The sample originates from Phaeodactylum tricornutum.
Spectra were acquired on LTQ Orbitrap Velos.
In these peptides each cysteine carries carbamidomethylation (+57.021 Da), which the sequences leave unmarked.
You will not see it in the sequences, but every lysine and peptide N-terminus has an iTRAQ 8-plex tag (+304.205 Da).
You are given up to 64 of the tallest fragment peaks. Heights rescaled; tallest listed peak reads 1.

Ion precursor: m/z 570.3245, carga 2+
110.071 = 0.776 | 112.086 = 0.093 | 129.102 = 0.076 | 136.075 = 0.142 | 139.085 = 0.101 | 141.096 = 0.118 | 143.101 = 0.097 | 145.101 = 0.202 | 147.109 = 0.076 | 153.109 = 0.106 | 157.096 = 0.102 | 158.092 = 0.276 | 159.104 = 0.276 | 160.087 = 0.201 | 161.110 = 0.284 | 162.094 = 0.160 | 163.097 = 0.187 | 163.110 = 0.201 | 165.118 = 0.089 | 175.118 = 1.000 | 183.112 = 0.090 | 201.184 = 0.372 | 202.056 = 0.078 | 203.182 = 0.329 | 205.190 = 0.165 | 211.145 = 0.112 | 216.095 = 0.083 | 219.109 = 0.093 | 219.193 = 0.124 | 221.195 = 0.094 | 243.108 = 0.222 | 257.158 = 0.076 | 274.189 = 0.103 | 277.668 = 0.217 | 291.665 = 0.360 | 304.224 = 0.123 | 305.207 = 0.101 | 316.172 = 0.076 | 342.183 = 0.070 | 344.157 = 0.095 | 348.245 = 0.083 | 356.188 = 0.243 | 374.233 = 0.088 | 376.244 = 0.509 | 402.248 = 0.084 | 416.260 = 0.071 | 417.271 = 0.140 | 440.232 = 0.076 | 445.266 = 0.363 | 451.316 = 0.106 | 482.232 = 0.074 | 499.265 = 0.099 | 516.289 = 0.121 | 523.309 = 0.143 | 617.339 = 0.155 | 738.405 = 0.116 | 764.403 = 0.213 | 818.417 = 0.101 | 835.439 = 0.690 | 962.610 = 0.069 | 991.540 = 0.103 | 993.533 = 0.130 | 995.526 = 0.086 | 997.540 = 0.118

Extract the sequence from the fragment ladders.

A neutral mass of 1138.634 Da follows from the precursor at m/z 570.3245 with charge 2+.

y ladder, starting at 19.018 for water plus a proton, read from the C-terminus:
y1 175.118: +156.100 = R
y2 274.189: +99.071 = V
y3 402.248: +128.059 = Q
y4 516.289: +114.041 = N
y5 617.339: +101.050 = T
y6 764.403: +147.064 = F
Last y ion to whole peptide (MH+): 375.24 = A with the terminal +304.21

Stepping through the b ions from the N-terminus, beginning from a proton (1.007):
b1 376.244: +375.237 = A with the terminal +304.21
b2 523.309: +147.065 = F
b4 738.405: +215.096 = maybe N + T, or Q + S; order not shown
Going from the last b ion to the whole peptide (MH+ minus water): 383.23 = a gap, not read here

The matched peptide is AFTNQVR, calculated mass 1138.640 Da.

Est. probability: 0.99
Peak annotations: y1 = 175.118, y2 = 274.189, y3 = 402.248, y4 = 516.289, y5 = 617.339, y6 = 764.403, b1 = 376.244, b2 = 523.309, b4 = 738.405, y1-NH3 = 158.092, y2-NH3 = 257.158, y4-NH3 = 499.265, a1 = 348.245, int TNQ = 344.157, immonium R-NH3 = 112.086, tag ion = 305.207